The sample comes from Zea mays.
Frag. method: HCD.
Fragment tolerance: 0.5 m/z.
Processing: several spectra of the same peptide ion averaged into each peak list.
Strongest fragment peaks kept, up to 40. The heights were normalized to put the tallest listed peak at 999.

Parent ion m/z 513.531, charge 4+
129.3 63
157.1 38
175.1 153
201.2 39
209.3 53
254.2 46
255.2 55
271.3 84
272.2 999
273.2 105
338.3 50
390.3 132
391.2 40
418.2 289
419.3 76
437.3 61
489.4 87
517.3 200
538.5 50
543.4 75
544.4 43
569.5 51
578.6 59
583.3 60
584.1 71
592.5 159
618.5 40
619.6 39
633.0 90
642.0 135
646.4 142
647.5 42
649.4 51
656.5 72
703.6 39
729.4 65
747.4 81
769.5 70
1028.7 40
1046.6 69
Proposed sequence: RNFVETVEAHVILGVDPR
Confidence: 99%
Modified residues: none
Theoretical neutral mass: 2050.0960 Da
Explained intensity: 78%
Bonds covered: 12 of 17
Order taken from the database: R1-N2, V7-A9, G14-D16
Peak labels: {"157.1": "y1-H2O", "175.1": "y1", "255.2": "y2-NH3", "271.3": "b2", "272.2": "y2", "390.3": "a3", "418.2": "b3", "419.3": "b3 13C", "489.4": "a4", "517.3": "b4", "543.4": "y5", "583.3": "b10-H2O++", "592.5": "b10++", "633.0": "b11-H2O++", "642.0": "b11++", "646.4": "b5", "647.5": "b5 13C", "656.5": "y6", "703.6": "y13++", "729.4": "b6-H2O", "747.4": "b6", "769.5": "y7", "1046.6": "b9"}